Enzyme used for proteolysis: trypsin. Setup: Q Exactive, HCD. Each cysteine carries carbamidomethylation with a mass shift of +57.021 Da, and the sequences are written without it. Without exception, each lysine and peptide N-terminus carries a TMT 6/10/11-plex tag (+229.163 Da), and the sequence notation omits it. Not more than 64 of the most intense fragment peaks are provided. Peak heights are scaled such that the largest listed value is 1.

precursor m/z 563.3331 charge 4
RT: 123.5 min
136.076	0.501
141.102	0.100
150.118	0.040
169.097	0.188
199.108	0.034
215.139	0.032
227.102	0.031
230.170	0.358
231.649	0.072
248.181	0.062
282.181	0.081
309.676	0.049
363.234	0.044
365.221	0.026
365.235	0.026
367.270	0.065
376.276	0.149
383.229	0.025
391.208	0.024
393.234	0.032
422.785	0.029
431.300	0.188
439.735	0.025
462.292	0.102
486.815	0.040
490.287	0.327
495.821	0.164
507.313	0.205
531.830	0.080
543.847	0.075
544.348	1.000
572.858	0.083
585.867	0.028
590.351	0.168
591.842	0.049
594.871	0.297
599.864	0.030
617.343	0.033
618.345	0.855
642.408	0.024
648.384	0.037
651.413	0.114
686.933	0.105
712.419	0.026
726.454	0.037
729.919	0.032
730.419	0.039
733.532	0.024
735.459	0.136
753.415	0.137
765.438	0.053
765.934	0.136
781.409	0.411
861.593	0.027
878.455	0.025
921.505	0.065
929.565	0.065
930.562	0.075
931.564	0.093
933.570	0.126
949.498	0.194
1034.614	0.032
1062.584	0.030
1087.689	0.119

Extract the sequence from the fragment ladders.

The 4+ precursor ion, m/z 563.3331, has neutral mass 2249.303 Da.

y ladder (C-terminus first), start = water + proton (19.018):
y1 376.276: +357.258 = K(+229.16)
y2 733.532: +357.256 = K(+229.16)
y3 861.593: +128.061 = Q
y5 1087.689: +226.096 = a gap that may be E + P (this step gives no order)
The last y ion falls 1162.62 short of MH+, which corresponds to a stretch that the mass alone does not identify

The b series is read from the N-terminus and starts from a proton (1.007):
b2 490.287: +489.280 = a gap that may be L/I + M(+15.99), or P + Y, after taking off the terminal +229.16 (this step gives no order)
b3 618.345: +128.058 = Q
b4 781.409: +163.064 = Y
b5 878.455: +97.046 = P
b6 949.498: +71.043 = A
b7 1062.584: +113.086 = L/I

From b 1062.584, y 1087.689 and the neutral mass: 101.04 = T

So far the sequence reads [489.280]QYPALT[226.096]QKK, with masses in place of the unread parts. I and L are not distinguished.

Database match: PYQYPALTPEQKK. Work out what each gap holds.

489.280: [+229.1629]-PY, 489.279 by calculation
226.096: PE, 226.095 by calculation
Total: 2249.303 Da calculated, 2249.303 Da from the precursor.

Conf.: high
Annotated peaks: {"immonium Y": 136.076, "int. PA-28": 141.102, "int. PA": 169.097, "int. TP": 199.108, "int. LT": 215.139, "int. PE": 227.102, "whole tag": 230.170, "int. PAL": 282.181, "y5^3+": 363.234, "y2^2+": 367.270, "y1": 376.276, "int. PALT": 383.229, "y3-17^2+": 422.785, "y3^2+": 431.300, "a2": 462.292, "y4-18^2+": 486.815, "b2": 490.287, "y4^2+": 495.821, "y5^2+": 544.348, "y6-18^2+": 585.867, "a3": 590.351, "y6^2+": 594.871, "b3": 618.345, "y7-18^2+": 642.408, "y7^2+": 651.413, "y8^2+": 686.933, "int. PEQK": 712.419, "y9-18^2+": 726.454, "y2": 733.532, "y9^2+": 735.459, "a4": 753.415, "b4": 781.409, "y3": 861.593, "b5": 878.455, "a6": 921.505, "b6": 949.498, "b7": 1062.584, "y5": 1087.689}